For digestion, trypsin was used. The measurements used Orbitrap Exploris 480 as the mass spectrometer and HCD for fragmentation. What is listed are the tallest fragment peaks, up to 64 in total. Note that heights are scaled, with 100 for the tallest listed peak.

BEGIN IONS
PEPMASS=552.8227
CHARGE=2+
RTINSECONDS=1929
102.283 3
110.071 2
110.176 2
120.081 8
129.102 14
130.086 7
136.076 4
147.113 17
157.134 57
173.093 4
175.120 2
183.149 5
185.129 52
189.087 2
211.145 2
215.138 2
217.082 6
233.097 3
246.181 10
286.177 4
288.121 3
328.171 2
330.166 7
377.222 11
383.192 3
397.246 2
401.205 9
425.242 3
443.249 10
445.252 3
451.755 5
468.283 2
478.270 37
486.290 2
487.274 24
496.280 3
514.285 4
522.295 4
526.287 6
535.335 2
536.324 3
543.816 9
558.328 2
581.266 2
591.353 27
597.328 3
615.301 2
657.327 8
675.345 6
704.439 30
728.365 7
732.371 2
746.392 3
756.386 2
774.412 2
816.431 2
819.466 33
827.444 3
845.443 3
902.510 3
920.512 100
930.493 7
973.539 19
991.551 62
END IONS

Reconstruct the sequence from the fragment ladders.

The neutral mass of the precursor (m/z 552.8227, 2+) is 1103.631 Da.

The y ladder begins at 19.018 (water plus a proton) and is read from the C-terminus:
y1 147.113: +128.095 = K
y2 246.181: +99.068 = V
y3 377.222: +131.041 = M
y4 478.270: +101.048 = T
y5 591.353: +113.083 = L/I
y6 704.439: +113.086 = L/I
y7 819.466: +115.027 = D
y8 920.512: +101.046 = T
y9 991.551: +71.039 = A
How far from the last y ion to MH+? 113.09 = L/I

b ladder as read from the N-terminus, with a proton (1.007) as the base:
b2 185.129: +184.122 = a gap that may be A + L/I (this step gives no order)
b3 286.177: +101.048 = T
b4 401.205: +115.028 = D
b5 514.285: +113.080 = L/I

Assigned peptide IATDLITMVK, theoretical mass 1103.626 Da. The steps do not tell L from I, so the letters chosen there are not shown by the ladders.

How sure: high, 99%
Peak assignments:
- 147.11: y1
- 246.18: y2
- 377.22: y3
- 478.27: y4
- 591.35: y5
- 704.44: y6
- 819.47: y7
- 920.51: y8
- 991.55: y9
- 496.28: y9(2+)
- 185.13: b2
- 286.18: b3
- 401.21: b4
- 514.29: b5
- 129.10: y1-H2O
- 130.09: y1-NH3
- 902.51: y8-H2O
- 451.76: y8-H2O(2+)
- 973.54: y9-H2O
- 487.27: y9-H2O(2+)
- 383.19: b4-H2O
- 157.13: a2
- 486.29: a5
- 543.82: parent-H2O(2+)
- 173.09: internal AT
- 189.09: internal TD-CO
- 215.14: internal IT
- 217.08: internal TD
- 233.10: internal TM
- 288.12: internal ATD
- 330.17: internal TDL
- 443.25: internal TDLI